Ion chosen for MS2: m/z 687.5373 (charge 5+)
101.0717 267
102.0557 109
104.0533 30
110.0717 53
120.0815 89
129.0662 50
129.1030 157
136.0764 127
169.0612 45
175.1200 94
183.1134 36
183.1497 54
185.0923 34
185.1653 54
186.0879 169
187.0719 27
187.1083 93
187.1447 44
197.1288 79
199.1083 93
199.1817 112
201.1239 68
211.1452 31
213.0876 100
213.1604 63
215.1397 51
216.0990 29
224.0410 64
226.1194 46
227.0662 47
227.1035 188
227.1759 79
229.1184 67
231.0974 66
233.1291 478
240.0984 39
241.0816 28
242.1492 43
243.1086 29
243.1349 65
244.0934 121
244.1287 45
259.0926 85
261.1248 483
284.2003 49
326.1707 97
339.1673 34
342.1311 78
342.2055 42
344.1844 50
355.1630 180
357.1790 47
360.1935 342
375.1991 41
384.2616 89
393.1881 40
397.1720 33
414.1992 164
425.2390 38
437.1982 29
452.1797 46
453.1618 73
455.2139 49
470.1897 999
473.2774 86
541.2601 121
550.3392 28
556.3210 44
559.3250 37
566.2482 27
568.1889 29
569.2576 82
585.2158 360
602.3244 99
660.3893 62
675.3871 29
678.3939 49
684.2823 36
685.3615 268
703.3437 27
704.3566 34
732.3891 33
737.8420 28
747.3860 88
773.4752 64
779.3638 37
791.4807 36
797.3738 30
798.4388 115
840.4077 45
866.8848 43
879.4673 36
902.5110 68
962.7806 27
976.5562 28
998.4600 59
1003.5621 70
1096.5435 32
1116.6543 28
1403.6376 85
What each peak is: {"y1": 175.1200, "y3": 375.1991, "y5": 559.3250, "y7": 747.3860, "y18++": 879.4673, "b2": 199.1083, "b4": 393.1881, "b14": 1403.6376, "b15++": 737.8420, "b16-H2O++": 779.3638, "imm(Q)": 101.0717, "imm(E)": 102.0557, "imm(M)": 104.0533, "imm(H)": 110.0717, "imm(F)": 120.0815}
Putative IDs:
- TPGHPEFGHTAGVDATTGPLGQGIAM[Oxidation]AVGMAIAER | 0.90
Modified residues: oxidation on M26 | Chemical formula: C147H233N43O48S2 | Calculated mass: 3432.6555 Da | Share of listed intensity explained: 12% | Protein match: Transketolase (tkt, P45694) | Residues: 98-132 | Species: Bacillus subtilis | Precursor neutral mass: 3432.650 Da | Order not shown by the fragments: T1-P2, G3-H4, P5-D14, G18-V28, G29-M30, A31-I32, A33-E34

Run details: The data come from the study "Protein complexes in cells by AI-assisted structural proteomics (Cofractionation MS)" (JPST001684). In terms of species, the sample is from Bacillus subtilis subsp. subtilis str. 168. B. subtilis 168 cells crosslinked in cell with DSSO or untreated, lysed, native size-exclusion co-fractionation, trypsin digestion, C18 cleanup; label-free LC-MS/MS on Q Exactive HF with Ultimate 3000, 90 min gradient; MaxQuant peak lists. The protease used was trypsin.